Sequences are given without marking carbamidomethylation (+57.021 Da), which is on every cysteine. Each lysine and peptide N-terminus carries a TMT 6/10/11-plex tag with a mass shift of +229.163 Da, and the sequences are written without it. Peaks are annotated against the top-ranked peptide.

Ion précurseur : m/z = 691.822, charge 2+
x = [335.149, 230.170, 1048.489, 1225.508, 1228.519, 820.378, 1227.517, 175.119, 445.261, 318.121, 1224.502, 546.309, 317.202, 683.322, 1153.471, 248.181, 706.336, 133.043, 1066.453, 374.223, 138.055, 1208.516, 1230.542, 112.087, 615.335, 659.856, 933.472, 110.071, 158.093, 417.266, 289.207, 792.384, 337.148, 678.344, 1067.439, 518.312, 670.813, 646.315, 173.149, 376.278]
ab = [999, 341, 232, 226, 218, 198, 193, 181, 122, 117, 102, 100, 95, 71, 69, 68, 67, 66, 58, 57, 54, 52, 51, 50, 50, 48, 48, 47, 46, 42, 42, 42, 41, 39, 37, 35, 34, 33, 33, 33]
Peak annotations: y1 (175.119), y2 (335.149), y9 (1066.453), b1 (317.202), b2 (374.223), b3 (445.261), b4 (546.309), b5 (706.336), b6 (820.378), b7 (933.472), b8 (1048.489), b9 (1208.516), y1-NH3 (158.093), y2-NH3 (318.121), a1 (289.207), a3 (417.266), a4 (518.312), a5 (678.344), a6 (792.384), immonium R-NH3 (112.087), immonium C(cam) (133.043), tag ion (230.170)
Suggested sequence: SGATCNLDCR [firm]
Modifications: only the fixed ones; Molecular formula: C50[13C]4H92N17[15N]O20S2; Cleavages seen: 9 of 9; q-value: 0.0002; Precursor neutral mass: 1381.629 Da

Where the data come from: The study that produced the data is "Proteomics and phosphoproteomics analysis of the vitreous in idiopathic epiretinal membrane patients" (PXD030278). Organism(s): Homo sapiens. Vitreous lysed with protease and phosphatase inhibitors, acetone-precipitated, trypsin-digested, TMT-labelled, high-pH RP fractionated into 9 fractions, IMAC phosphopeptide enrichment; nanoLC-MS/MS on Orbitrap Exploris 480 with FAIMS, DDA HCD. Recorded for this sample: material: vitreous humor. enzyme=trypsin. The mass spectrometer used was Orbitrap Exploris 480, with HCD as the fragmentation method.